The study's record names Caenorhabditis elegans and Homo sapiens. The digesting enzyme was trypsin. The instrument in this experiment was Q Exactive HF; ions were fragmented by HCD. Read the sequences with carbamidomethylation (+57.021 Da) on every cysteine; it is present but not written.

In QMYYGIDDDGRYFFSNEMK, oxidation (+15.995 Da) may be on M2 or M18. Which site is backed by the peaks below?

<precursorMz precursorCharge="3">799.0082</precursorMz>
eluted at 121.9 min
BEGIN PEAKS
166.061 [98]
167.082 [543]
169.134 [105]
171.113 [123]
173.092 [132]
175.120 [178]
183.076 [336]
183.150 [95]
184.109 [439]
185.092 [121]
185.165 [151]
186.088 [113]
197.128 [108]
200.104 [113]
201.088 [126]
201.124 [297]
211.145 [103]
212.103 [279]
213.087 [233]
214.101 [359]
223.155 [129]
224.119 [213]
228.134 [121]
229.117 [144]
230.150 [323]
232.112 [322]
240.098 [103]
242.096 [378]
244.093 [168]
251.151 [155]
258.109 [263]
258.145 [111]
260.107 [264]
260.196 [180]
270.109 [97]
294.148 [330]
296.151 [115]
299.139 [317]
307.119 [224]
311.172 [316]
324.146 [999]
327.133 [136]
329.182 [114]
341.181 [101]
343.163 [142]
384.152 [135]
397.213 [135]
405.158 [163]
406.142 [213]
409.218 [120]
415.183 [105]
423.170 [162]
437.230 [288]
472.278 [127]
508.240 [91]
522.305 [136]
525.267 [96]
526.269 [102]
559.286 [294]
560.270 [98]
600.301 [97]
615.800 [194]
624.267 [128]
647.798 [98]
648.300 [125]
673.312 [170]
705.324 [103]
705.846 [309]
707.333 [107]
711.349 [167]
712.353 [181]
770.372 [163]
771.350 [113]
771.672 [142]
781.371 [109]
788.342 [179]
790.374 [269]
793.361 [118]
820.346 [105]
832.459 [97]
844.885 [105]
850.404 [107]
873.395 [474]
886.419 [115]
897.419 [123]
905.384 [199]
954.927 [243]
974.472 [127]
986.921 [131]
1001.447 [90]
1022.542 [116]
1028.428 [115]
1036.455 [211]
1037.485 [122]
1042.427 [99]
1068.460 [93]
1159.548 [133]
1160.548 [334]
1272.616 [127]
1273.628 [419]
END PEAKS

It sits on M18: QMYYGIDDDGRYFFSNEM[+15.9949]K. ion(s): y3++ at 212.103, b2 at 260.107 and y2 at 294.148 | fits: M18 | does not fit: M2.

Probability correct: 99%
Matched peaks:
212.103  y3++
230.150  y2-CH4SO
232.112  a2
242.096  b2-H2O
260.107  b2
294.148  y2
405.158  b3-H2O
406.142  b3-NH3
423.170  b3
560.270  y5-CH4SO
615.800  y10-CH4SO++
624.267  y5
647.798  y10++
648.300  y10++ iso1
673.312  y11-CH4SO++
705.324  y11++
788.342  y13-CH4SO++
820.346  y13++
873.395  y15-CH4SO++
905.384  y15++
986.921  b16++
1036.455  y17-CH4SO++
1042.427  b17-H2O++
1068.460  y17++